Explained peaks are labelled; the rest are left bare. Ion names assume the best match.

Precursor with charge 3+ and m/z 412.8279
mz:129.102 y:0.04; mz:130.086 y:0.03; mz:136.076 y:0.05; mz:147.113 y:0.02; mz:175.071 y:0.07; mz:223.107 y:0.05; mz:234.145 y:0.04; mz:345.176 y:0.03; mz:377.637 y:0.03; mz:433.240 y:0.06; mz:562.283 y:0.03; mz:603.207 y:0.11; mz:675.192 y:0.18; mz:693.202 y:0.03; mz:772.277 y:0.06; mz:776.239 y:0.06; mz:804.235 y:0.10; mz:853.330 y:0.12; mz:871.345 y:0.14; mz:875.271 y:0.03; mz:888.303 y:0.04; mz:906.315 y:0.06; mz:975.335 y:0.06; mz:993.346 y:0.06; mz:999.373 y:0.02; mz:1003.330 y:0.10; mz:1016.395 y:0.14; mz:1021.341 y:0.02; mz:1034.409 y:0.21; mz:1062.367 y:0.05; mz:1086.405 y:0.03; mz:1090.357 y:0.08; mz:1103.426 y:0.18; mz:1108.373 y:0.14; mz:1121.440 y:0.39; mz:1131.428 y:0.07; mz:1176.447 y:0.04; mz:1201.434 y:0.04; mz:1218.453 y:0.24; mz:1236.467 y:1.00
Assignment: none found
Measured neutral mass: 1235.462 Da

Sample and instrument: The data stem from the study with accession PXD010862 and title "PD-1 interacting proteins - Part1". Organism(s): Mus musculus. The sample: material: CD4+ effector T cells; extract: Strep-Tactin affinity purification of PD-1 complexes. Digest: trypsin. MS/MS acquired on Orbitrap Fusion Lumos. Fragment peaks have been charge-reduced to 1+ wherever their charge could be determined.